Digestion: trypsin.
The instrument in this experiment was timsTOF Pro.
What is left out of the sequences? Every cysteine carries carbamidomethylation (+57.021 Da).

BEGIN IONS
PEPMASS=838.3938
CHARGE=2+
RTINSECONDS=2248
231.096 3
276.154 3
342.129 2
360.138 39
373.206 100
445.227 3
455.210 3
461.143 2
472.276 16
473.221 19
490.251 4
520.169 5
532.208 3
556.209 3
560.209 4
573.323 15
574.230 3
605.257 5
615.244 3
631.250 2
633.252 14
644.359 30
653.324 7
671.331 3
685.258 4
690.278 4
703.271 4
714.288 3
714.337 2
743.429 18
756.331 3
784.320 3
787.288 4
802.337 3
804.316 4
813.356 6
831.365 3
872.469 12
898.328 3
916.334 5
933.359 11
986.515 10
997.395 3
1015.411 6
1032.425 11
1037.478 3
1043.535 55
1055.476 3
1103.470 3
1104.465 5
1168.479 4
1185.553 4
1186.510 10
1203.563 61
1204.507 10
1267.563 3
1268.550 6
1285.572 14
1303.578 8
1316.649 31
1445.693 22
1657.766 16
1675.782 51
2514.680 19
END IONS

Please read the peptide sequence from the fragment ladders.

The precursor ion (m/z 838.3938, charge 2+) has a neutral mass of 1674.773 Da.

y series from the C-terminal end, starting value H2O + H+ (19.018):
y2 276.154: +257.136 = possibly A + W, or E + K, or R + T (order not shown)
y3 373.206: +97.052 = P
y4 472.276: +99.070 = V
y5 573.323: +101.047 = T
y6 644.359: +71.036 = A
y7 743.429: +99.070 = V
y8 872.469: +129.040 = E
y9 986.515: +114.046 = N
y10 1043.535: +57.020 = G
y11 1203.563: +160.028 = C(+57.02)
y12 1316.649: +113.086 = L/I
y13 1445.693: +129.044 = E
Going from the last y ion to the whole peptide (MH+): 230.09 = possibly E + T (order not shown)

From a start of one proton (1.007), the b ions read from the N-terminal end:
b2 231.096: +230.089 = possibly E + T (order not shown)
b3 360.138: +129.042 = E
b4 473.221: +113.083 = L/I
b5 633.252: +160.031 = C(+57.02)
b6 690.278: +57.026 = G
b7 804.316: +114.038 = N
b8 933.359: +129.043 = E
b9 1032.425: +99.066 = V
b10 1103.470: +71.045 = A
b11 1204.507: +101.037 = T
b12 1303.578: +99.071 = V
What is left from the last b ion to MH+ less water: 354.19 = an unread stretch

That gives <230.089>ELCGNEVATVP<257.136>; these steps do not settle the rest. Mass does not tell L from I, so L stands for either.

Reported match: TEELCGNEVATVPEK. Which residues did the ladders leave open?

230.089 = TE (calculated 230.090)
257.136 = EK (calculated 257.138)
Whole peptide: calculated 1674.777 Da, measured 1674.773.

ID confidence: 99%
Fragment assignments:
  231.096 b2
  276.154 y2
  342.129 b3-18
  360.138 b3
  373.206 y3
  445.227 a4
  455.210 b4-18
  461.143 int. CGNE
  472.276 y4
  473.221 b4
  532.208 int. EELC
  573.323 y5
  605.257 a5
  615.244 b5-18
  633.252 b5
  644.359 y6
  690.278 b6
  714.337 y13-18^2
  743.429 y7
  787.288 b7-17
  804.316 b7
  872.469 y8
  916.334 b8-17
  933.359 b8
  986.515 y9
  1015.411 b9-17
  1032.425 b9
  1043.535 y10
  1103.470 b10
  1185.553 y11-18
  1186.510 b11-18
  1203.563 y11
  1204.507 b11
  1285.572 b12-18
  1303.578 b12
  1316.649 y12
  1445.693 y13
  1675.782 precursor